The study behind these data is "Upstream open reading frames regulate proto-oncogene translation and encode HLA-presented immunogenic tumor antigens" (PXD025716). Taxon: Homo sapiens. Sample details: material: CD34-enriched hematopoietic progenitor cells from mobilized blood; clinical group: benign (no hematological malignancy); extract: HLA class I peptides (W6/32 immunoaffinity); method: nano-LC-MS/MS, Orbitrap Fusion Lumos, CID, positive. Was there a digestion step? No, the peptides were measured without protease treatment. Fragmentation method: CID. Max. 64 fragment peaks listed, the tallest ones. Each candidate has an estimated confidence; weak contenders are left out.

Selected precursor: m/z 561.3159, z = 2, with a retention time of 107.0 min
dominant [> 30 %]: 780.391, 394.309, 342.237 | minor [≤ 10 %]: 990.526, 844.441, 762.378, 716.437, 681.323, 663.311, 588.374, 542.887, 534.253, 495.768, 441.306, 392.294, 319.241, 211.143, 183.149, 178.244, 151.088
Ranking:
- EYIQFVPLL	99%
Elemental formula: C56H84N10O14; Share of listed intensity explained: 52%; Cleavages seen: 5 of 8; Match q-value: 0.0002; From protein: Gem-associated protein 4 (GEMIN4, P57678); Species: Homo sapiens; Precursor neutral mass: 1120.617 Da
Marked peaks: 183.149 -> int. PL-CO, 211.143 -> int. PL, 342.237 -> y3, 441.306 -> y4, 534.253 -> b4, 588.374 -> y5, 663.311 -> b5-H2O, 681.323 -> b5, 716.437 -> y6, 762.378 -> b6-H2O, 780.391 -> b6, 990.526 -> b8